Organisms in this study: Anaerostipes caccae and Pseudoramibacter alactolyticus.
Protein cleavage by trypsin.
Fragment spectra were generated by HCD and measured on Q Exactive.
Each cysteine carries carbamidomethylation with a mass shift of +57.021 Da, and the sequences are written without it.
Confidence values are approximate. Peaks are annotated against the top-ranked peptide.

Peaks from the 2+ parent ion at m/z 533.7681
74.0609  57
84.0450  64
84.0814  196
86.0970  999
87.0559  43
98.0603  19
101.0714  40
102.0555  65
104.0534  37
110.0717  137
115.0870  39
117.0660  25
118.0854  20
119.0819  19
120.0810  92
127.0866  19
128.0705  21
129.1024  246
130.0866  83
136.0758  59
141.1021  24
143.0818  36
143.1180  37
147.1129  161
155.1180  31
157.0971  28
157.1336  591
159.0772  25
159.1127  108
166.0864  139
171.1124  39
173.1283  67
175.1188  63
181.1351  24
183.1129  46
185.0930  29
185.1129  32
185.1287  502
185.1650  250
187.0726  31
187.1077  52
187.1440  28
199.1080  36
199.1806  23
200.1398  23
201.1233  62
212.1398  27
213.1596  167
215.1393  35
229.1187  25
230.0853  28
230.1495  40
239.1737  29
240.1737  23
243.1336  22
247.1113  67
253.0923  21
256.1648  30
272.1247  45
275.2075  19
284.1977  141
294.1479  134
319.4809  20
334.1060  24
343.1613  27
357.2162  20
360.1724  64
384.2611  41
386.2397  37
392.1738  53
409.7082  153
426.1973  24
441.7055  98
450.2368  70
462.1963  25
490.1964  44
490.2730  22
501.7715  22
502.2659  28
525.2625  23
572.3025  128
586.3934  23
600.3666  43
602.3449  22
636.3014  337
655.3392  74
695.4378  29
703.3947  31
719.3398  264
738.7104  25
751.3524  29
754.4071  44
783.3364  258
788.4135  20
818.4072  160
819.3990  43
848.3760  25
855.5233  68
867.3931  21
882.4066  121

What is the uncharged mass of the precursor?
(m/z − 1.00728) × 2 = 1065.522 Da.

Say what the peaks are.
y1 +K	147.1129
y2 +M[Oxidation]	294.1479
y4 +GV	450.2368
y6 +GE	636.3014
y7 +M[Oxidation]	783.3364
y7^2	392.1738
y8 +V	882.4066
y8^2	441.7055
b2 +AL	185.1287
b3 +V	284.1977
y1-H2O	129.1024
y1-NH3	130.0866
y2-CH4SO	230.1495
y4-CH4SO	386.2397
y6-CH4SO	572.3025
y7-CH4SO	719.3398
y7-CH4SO^2	360.1724
y8-CH4SO	818.4072
y8-CH4SO^2	409.7082
a2	157.1336
precursor-CH4SO^2	501.7715
int. GV	157.0971
int. GE-CO	159.0772
int. LV-CO	185.1650
int. GE	187.0726
int. LV	213.1596
int. VM[Oxidation]	247.1113
int. M[Oxidation]GE	334.1060
int. GEGV	343.1613
Imm-E-H2O	84.0450
Imm-K-NH3	84.0814
Imm-L/I	86.0970
Imm-E	102.0555
Imm-M	104.0534

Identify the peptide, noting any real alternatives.
- ALVM[Oxidation]GEGVM[Oxidation]K - high, 99%

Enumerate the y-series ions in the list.
y1, y2, y4, y6, y7 and y8.

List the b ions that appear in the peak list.
b2 and b3.